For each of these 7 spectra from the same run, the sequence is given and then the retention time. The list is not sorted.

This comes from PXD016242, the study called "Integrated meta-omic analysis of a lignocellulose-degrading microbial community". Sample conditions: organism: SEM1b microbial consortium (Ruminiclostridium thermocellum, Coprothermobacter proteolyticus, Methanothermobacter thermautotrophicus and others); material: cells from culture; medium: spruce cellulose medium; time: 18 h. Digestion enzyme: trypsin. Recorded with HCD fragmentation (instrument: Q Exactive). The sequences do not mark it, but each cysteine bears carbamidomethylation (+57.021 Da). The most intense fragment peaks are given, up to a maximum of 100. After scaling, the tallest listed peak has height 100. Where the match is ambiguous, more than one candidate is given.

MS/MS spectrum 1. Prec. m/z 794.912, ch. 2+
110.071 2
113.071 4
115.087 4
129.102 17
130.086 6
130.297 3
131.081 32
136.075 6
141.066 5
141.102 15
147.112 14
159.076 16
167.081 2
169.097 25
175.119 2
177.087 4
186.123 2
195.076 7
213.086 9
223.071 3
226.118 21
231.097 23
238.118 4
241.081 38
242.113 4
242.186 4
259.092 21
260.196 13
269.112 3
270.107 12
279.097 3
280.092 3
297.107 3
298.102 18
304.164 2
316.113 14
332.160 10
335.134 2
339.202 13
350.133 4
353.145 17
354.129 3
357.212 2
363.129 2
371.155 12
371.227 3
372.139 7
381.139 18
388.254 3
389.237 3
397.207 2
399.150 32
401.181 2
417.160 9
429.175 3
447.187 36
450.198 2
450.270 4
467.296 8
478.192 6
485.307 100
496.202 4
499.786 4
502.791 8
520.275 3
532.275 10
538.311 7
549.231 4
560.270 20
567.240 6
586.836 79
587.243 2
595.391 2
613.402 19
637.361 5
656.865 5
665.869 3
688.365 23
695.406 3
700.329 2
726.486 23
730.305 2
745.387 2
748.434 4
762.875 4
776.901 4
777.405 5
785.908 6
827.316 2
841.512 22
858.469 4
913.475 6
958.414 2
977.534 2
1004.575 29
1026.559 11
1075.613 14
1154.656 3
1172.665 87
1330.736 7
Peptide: EEGTPAYDLKPQIK [0.99]
Peaks accounted for: y1-H2O (129.102), y1-NH3 (130.086), int(GT-CO) (131.081), imm(Y) (136.075), int(GT-H2O) (141.066), int(PA-CO) (141.102), y1 (147.112), int(GT) (159.076), int(PA) (169.097), int(PQ) (226.118), a2 (231.097), b2-H2O (241.081), y2-H2O (242.186), b2 (259.092), y2 (260.196), int(YD) (279.097), b3-H2O (298.102), b3 (316.113), int(PAY) (332.160), int(PQI) (339.202), int(AYD) (350.133), int(DLK) (357.212), y3-NH3 (371.227), y3 (388.254), b4-H2O (399.150), b4 (417.160), int(PAYD) (447.187), y4-H2O (467.296), y4 (485.307), b5-H2O (496.202), y8²⁺ (502.791), int(YDLK) (520.275), y9²⁺ (538.311), int(PAYDL) (560.270), b6-H2O (567.240), y10²⁺ (586.836), y5 (613.402), y11²⁺ (637.361), y12-H2O²⁺ (656.865), y12²⁺ (665.869), int(PAYDLK) (688.365), y6 (726.486), b7-H2O (730.305), prec-H2O²⁺ (785.908), y7 (841.512), b9-H2O (958.414), y8 (1004.575), y9 (1075.613), y10-H2O (1154.656), y10 (1172.665), y12 (1330.736)
RT: 14.1 min

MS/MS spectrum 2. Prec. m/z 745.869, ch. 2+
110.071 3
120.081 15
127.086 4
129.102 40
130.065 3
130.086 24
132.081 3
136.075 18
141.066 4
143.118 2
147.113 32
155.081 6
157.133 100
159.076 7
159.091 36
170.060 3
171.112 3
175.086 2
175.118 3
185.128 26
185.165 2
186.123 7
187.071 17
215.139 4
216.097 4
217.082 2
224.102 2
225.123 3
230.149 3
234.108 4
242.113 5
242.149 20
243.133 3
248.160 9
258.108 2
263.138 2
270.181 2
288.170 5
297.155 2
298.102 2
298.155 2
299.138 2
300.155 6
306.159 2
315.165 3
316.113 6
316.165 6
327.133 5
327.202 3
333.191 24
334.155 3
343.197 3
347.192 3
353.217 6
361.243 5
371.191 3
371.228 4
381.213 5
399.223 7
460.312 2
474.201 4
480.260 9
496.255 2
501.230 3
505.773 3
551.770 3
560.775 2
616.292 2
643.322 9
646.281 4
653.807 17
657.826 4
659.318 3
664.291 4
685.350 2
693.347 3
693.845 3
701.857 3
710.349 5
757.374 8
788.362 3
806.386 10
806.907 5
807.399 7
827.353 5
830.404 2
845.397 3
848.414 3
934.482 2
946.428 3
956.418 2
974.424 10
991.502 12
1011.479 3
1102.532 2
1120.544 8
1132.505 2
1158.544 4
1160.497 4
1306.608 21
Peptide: AIGEEGKYYFWK [0.99]
Peaks accounted for: imm(F) (120.081), y1-H2O (129.102), y1-NH3 (130.086), imm(Y) (136.075), int(IG-CO) (143.118), y1 (147.113), a2 (157.133), int(GE-CO) (159.076), imm(W) (159.091), int(IG) (171.112), b2 (185.128), int(GK) (186.123), int(GE) (187.071), b3 (242.149), int(EGK-H2O) (297.155), int(GEE-H2O) (298.102), int(YY-CO) (299.138), int(IGE) (300.155), int(FW-CO) (306.159), int(EGK) (315.165), int(GEE) (316.113), y2-NH3 (316.165), int(YY) (327.133), y2 (333.191), int(FW) (334.155), a4 (343.197), b4 (371.191), int(YYF) (474.201), y3 (480.260), y7²⁺ (496.255), y8-H2O²⁺ (551.770), y8²⁺ (560.775), y9-H2O²⁺ (616.292), y4 (643.322), y10²⁺ (653.807), b7 (685.350), y11²⁺ (710.349), y5 (806.386), b8-H2O (830.404), b8 (848.414), y6 (934.482), y7 (991.502), b9 (1011.479), y8-H2O (1102.532), y8 (1120.544), b10 (1158.544), y10 (1306.608)
RT: 19.5 min

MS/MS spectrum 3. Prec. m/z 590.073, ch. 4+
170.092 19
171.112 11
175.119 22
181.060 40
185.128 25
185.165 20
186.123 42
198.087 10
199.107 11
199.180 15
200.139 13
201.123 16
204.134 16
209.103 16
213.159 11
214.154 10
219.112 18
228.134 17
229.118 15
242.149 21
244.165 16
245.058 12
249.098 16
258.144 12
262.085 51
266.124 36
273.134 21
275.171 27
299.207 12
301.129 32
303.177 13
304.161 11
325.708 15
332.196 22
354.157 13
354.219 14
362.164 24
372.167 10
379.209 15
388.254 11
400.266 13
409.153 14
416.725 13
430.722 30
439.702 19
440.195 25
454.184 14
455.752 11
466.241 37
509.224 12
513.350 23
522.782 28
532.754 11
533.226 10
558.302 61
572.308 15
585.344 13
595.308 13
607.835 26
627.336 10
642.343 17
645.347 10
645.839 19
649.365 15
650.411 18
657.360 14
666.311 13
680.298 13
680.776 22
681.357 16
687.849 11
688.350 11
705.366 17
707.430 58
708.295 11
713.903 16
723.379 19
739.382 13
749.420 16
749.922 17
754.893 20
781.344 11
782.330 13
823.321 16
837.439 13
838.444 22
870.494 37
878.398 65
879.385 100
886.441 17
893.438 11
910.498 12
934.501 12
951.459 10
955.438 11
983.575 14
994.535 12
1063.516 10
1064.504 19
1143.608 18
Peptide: HQIVSGTHALAVCLYGHLRPK [0.99]
Peaks accounted for: y2 (244.165), b2-NH3 (249.098), b2 (266.124), y5²⁺ (325.708), y6²⁺ (354.219), b3 (379.209), y3 (400.266), b8²⁺ (430.722), b9²⁺ (466.241), y4 (513.350), b10²⁺ (522.782), b11²⁺ (558.302), y9²⁺ (572.308), b12²⁺ (607.835), y17³⁺ (627.336), y5 (650.411), y11²⁺ (657.360), b13²⁺ (687.849), b13²⁺ iso1 (688.350), y6 (707.430), y12²⁺ (713.903), b7 (723.379), y13²⁺ (749.420), y13²⁺ iso1 (749.922), y7 (870.494), y8 (983.575), y9 (1143.608)
RT: 17.4 min

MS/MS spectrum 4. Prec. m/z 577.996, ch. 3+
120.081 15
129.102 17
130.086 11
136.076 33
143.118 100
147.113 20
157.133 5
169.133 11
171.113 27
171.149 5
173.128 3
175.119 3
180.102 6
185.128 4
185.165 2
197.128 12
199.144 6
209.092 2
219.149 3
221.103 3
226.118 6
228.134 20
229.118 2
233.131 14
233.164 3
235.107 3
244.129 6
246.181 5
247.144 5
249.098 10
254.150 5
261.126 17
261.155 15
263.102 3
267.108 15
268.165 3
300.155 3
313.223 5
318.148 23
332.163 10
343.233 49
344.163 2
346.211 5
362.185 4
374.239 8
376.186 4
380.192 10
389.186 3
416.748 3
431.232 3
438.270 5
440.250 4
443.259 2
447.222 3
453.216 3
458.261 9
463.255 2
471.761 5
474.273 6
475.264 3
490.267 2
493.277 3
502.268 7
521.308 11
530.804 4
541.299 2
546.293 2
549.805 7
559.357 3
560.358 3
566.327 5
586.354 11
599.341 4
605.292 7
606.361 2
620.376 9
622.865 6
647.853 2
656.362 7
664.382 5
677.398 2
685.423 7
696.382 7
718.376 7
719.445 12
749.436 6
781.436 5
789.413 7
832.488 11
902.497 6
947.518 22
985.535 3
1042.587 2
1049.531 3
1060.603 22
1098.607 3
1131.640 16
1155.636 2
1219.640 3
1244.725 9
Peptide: GIGLM[Oxidation]LAIDFVKDPVK [0.99]
Peaks accounted for: imm(F) (120.081), y1-H2O (129.102), y1-NH3 (130.086), a2 (143.118), y1 (147.113), int(LA-CO) (157.133), int(PV-CO) (169.133), b2 (171.113), int(LA) (185.128), int(PV) (197.128), int(FV-CO) (219.149), b3 (228.134), int(ID) (229.118), int(LM[Oxidation]-CO) (233.131), int(DF-CO) (235.107), int(KD) (244.129), y2 (246.181), int(FV) (247.144), int(LM[Oxidation]) (261.126), int(DF) (263.102), int(AID) (300.155), int(GLM[Oxidation]) (318.148), int(M[Oxidation]LA) (332.163), y3 (343.233), int(IDF) (376.186), y7²⁺ (416.748), int(IGLM[Oxidation]) (431.232), y4-H2O (440.250), int(AIDF) (447.222), y4 (458.261), int(DFVK) (490.267), y9²⁺ (530.804), y10²⁺ (566.327), y5 (586.354), y11²⁺ (622.865), y12-CH4SO²⁺ (664.382), y6 (685.423), y12²⁺ (696.382), y14-CH4SO²⁺ (749.436), y14²⁺ (781.436), y7 (832.488), y8 (947.518), y9-H2O (1042.587), y9 (1060.603), y10 (1131.640), y11 (1244.725)
Probably mixed in: EHILLAHQVGVNYIVVFLNK (4+), giving y2 (261.155), b2 (267.108), y3 (374.239), b3 (380.192), b4 (493.277), y4 (521.308), b5 (606.361), y5 (620.376), b6 (677.398), y6 (719.445), b10 (1098.607)
RT: 37.8 min

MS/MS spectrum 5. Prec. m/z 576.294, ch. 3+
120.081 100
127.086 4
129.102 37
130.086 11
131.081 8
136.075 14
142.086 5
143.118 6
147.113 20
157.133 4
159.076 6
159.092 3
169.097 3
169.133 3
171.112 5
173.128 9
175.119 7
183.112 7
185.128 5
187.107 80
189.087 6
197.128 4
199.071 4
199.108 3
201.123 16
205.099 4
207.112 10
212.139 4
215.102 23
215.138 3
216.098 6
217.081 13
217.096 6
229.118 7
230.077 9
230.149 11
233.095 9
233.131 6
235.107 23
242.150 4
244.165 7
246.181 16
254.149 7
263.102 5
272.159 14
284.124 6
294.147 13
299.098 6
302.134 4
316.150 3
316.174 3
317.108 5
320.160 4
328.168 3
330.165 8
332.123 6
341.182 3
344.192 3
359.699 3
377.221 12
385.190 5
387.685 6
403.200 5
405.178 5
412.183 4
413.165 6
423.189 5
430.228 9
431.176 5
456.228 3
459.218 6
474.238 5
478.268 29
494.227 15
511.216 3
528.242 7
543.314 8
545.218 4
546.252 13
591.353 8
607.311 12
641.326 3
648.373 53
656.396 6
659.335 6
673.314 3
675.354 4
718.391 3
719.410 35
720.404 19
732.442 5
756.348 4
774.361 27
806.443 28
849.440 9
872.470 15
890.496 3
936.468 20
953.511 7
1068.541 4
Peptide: TKNDSIDFSAGITMVK [0.99]
Peaks accounted for: imm(F) (120.081), y1-H2O (129.102), y1-NH3 (130.086), int(SA-CO) (131.081), int(GI-CO) (143.118), y1 (147.113), int(SA) (159.076), int(GI) (171.112), int(SI-CO) (173.128), int(SI-H2O) (183.112), int(IT-H2O) (197.128), int(SI) (201.123), int(TM-CO) (205.099), int(FS-CO) (207.112), b2-H2O (212.139), int(IT) (215.138), int(SAG) (216.098), int(FS-H2O) (217.096), int(ID) (229.118), int(ND) (230.077), b2 (230.149), int(TM) (233.095), int(FS) (235.107), int(AGI) (242.150), y2 (246.181), int(GIT-H2O) (254.149), int(DF) (263.102), int(GIT) (272.159), int(NDS-H2O) (299.098), int(DSI) (316.150), y6-NH3²⁺ (316.174), int(NDS) (317.108), b3 (344.192), y3 (377.221), b7²⁺ (387.685), int(GITM) (403.200), int(DSID) (431.176), b4 (459.218), y4 (478.268), b5-H2O (528.242), b5 (546.252), y5 (591.353), b6-H2O (641.326), y6 (648.373), b6 (659.335), y7 (719.410), b7-H2O (756.348), b7 (774.361), y8 (806.443), y9 (953.511), y10 (1068.541)
RT: 21.5 min

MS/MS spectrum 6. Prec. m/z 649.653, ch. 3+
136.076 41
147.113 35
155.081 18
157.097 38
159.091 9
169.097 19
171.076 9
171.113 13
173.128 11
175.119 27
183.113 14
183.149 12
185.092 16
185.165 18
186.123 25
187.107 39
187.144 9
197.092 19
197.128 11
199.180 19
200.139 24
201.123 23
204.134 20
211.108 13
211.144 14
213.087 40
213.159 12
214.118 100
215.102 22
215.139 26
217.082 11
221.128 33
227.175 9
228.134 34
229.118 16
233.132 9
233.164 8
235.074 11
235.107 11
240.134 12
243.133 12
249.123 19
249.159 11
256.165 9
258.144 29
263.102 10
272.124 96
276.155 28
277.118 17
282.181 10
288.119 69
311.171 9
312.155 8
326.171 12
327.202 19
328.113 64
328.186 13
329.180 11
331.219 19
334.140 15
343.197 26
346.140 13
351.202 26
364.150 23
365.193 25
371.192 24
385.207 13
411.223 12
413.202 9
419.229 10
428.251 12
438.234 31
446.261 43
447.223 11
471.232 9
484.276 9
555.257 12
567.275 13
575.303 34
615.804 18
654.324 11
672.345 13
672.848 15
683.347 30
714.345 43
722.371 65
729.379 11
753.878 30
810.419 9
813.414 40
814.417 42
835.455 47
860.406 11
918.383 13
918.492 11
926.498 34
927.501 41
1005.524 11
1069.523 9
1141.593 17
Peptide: VNITFDTSSM[Oxidation]LFEGIEK [0.99]
Peaks accounted for: y1 (147.113), a2 (186.123), b2-NH3 (197.092), b2 (214.118), y2-H2O (258.144), y2 (276.155), int(NIT-H2O) (311.171), b3 (327.202), int(NIT) (329.180), int(FEG) (334.140), int(TFD-H2O) (346.140), int(TFD) (364.150), b4-NH3 (411.223), b4 (428.251), y4 (446.261), int(LFEG) (447.223), y5 (575.303), y6 (722.371), y7 (835.455), b8-H2O (860.406), y8-CH4SO (918.492), y9-CH4SO (1005.524), y9 (1069.523)
Probably mixed in: GVDVLVFESFGK (2+), giving b2 (157.097), y2 (204.134), b3 (272.124), y3 (351.202), b4 (371.192), y4 (438.234), b5 (484.276), y5 (567.275), y6 (714.345), y7 (813.414), y8 (926.498)
RT: 39.5 min

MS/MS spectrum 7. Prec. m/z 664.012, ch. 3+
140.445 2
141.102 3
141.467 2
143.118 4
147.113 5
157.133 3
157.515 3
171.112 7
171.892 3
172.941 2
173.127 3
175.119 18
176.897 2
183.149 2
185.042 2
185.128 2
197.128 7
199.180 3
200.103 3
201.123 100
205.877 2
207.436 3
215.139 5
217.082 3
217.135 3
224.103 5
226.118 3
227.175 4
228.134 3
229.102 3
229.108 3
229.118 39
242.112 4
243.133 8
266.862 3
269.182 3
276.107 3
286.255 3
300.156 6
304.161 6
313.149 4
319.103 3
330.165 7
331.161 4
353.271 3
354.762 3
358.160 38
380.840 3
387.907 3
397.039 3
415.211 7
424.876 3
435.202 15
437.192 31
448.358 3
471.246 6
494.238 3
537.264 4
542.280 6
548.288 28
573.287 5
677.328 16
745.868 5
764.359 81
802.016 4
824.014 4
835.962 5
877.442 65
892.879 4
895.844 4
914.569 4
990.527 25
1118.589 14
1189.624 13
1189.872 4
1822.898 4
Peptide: DIELASTAAQIISEIMER [0.99]
Peaks accounted for: int(LA-CO) (157.133), y1 (175.119), int(LA) (185.128), int(II-CO) (199.180), int(AQ) (200.103), a2 (201.123), int(IE-CO) (215.139), int(SE) (217.082), int(II) (227.175), b2 (229.118), int(IE) (243.133), y2 (304.161), a3 (330.165), int(ASTA) (331.161), b3 (358.160), y3 (435.202), b4 (471.246), b5 (542.280), y4 (548.288), y5 (677.328), y6 (764.359), y7 (877.442), y8 (990.527), y9 (1118.589), y10 (1189.624)
RT: 76.7 min